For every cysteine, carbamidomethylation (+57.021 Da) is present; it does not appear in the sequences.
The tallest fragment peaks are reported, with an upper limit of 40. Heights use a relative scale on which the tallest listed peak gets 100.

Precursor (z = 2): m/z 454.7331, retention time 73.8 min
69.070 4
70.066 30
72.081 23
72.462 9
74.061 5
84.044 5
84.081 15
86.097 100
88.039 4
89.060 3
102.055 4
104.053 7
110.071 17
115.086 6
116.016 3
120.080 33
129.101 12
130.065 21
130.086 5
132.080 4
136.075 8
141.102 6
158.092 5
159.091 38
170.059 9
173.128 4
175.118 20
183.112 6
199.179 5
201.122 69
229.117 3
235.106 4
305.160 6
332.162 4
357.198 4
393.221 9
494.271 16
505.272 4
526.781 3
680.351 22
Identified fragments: 175.12 [y1 +R] | 393.22 [y3 +AF] | 494.27 [y4 +T] | 680.35 [y5 +W] | 229.12 [b2 +DI] | 158.09 [y1-NH3] | 305.16 [y2-NH3] | 332.16 [y5-NH3²⁺] | 88.04 [a1] | 201.12 [a2] | 74.06 [Imm-T] | 86.10 [Imm-L/I] | 120.08 [Imm-F] | 159.09 [Imm-W]
Peptide call: DIWTAFR, 0.90
Mods: none
Chemical formula: C43H61N11O11
Monoisotopic mass: 907.4552 Da
Intensity explained: 60%
Taxon: Nitrospira moscoviensis

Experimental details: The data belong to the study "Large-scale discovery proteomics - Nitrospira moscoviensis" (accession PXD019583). Sample species: Nitrospira moscoviensis. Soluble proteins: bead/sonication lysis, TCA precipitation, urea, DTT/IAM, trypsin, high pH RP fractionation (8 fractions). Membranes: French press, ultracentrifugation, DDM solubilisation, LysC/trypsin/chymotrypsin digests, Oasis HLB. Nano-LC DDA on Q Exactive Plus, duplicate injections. Sample conditions: run type: fraction series; strain: M-1; genome: NZ_CP011801.1; material: cells; medium: NOB mineral salts medium with nitrite; setting: membrane bioreactor, steady state; extract: soluble protein fraction, high pH reversed-phase fractionated; fraction: high pH fraction 6. Digested with trypsin.